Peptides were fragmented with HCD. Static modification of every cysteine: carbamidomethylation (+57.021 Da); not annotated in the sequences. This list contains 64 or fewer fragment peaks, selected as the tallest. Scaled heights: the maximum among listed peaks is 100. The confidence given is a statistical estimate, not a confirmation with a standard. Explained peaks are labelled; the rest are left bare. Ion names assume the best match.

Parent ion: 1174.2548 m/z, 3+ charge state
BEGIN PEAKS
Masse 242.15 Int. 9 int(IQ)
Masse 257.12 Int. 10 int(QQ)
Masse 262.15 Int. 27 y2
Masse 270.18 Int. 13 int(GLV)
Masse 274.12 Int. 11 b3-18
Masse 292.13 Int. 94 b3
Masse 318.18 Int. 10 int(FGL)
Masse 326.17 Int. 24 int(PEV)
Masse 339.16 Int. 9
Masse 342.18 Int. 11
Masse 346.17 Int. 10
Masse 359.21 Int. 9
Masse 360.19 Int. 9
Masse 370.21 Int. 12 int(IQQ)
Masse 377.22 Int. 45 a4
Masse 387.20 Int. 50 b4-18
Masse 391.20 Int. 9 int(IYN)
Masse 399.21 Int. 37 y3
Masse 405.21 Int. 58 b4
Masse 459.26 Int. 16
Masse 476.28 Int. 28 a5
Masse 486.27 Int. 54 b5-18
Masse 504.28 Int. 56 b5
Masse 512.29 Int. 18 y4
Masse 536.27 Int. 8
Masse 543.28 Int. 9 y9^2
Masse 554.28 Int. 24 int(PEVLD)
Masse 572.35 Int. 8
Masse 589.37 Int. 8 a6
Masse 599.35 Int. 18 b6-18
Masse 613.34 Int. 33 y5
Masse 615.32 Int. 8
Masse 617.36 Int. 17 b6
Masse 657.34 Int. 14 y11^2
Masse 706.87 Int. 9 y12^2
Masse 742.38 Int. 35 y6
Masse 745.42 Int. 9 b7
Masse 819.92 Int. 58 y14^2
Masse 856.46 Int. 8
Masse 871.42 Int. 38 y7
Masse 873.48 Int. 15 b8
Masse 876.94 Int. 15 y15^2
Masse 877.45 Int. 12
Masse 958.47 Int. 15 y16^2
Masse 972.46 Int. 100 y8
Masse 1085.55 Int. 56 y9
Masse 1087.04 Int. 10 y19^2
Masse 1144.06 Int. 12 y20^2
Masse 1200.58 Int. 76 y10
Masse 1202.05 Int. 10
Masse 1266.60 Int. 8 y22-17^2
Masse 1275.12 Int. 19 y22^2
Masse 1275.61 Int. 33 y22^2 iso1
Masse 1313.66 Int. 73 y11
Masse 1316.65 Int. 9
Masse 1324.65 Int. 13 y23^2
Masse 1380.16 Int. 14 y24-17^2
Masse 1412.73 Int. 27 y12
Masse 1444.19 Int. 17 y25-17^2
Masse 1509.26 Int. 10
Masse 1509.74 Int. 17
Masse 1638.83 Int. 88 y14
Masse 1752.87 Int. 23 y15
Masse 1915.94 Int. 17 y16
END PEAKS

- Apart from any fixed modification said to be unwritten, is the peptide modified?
  No, none to report.

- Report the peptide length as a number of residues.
  It has 31 residues.

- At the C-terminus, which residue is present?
  Arginine [R].

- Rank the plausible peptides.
    SFGLVIQQVFDNGSIYNPEVLDITEETLHSR (high, 99%)

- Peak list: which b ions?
  b3, b4, b5, b6, b7 and b8.

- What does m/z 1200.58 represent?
  m/z 1200.58 is identified as y10, representing the last 10 residues (DITEETLHSR), charge 1+.